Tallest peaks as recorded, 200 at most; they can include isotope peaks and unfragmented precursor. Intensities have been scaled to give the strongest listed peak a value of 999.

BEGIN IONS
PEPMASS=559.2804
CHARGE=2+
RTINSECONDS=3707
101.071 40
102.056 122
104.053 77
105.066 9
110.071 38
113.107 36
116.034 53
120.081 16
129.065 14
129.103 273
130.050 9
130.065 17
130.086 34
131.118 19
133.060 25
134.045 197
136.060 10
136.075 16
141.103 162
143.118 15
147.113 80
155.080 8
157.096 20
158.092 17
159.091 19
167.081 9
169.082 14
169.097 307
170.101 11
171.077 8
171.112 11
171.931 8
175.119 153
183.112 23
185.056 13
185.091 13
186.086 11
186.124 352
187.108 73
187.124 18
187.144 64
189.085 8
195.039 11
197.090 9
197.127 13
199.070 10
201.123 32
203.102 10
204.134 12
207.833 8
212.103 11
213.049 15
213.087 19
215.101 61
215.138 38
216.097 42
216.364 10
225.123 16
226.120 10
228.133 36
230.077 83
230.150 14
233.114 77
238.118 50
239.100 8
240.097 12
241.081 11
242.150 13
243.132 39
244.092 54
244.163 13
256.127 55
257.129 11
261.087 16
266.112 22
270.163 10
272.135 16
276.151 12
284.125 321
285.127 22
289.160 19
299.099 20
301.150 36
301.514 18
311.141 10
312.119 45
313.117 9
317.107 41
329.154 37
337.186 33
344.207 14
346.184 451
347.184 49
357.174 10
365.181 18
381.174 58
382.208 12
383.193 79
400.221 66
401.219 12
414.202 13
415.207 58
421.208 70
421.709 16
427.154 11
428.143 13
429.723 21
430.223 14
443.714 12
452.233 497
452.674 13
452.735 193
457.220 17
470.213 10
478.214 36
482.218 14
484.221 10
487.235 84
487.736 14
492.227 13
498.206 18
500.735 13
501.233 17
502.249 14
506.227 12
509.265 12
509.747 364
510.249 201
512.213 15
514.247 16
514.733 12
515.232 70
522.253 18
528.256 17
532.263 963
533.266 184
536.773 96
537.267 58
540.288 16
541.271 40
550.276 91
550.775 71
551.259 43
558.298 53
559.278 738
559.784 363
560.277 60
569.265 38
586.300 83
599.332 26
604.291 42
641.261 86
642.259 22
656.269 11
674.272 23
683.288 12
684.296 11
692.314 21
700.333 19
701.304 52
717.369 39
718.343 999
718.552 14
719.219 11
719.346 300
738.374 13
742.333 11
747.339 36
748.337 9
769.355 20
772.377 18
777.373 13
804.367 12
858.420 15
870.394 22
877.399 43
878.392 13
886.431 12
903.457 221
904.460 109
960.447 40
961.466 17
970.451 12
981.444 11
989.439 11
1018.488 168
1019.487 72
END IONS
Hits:
1. VDK(cam)WWGNR (90%)
Modifications: carbamidomethylation on K3
Error: -0.2 ppm
Cleavages seen: 7 of 7
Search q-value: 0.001
Residues the ladder does not order: none
Fragment ions: 158.092 (y1-NH3), 159.091 (W immonium), 175.119 (y1), 187.108 (a2), 197.090 (b2-H2O), 215.101 (b2), 272.135 (y2-NH3), 289.160 (y2), 301.150 (internal-DK(cam)), 329.154 (y3-NH3), 346.184 (y3), 347.184 (y3 iso1), 382.208 (b3-H2O), 383.193 (b3-NH3), 400.221 (b3), 415.207 (b6++), 452.233 (y6++), 452.735 (y6++ iso1), 487.235 (internal-DK(cam)W), 501.233 (y7-NH3++), 509.747 (y7++), 510.249 (y7++ iso1), 515.232 (y4-NH3), 532.263 (y4), 533.266 (y4 iso1), 550.276 (p-H2O++), 550.775 (p-H2O++ iso1), 559.278 (p++), 559.784 (p++ iso1), 586.300 (b4), 718.343 (y5), 719.346 (y5 iso1), 772.377 (b5), 886.431 (y6-NH3), 903.457 (y6), 904.460 (y6 iso1), 1018.488 (y7), 1019.487 (y7 iso1)

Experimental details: Recorded for this sample: organism: Gallus gallus; fraction: high-pH fraction 7. Enzymatic digestion was performed using trypsin. The spectra come from Q Exactive, and fragmentation was by HCD.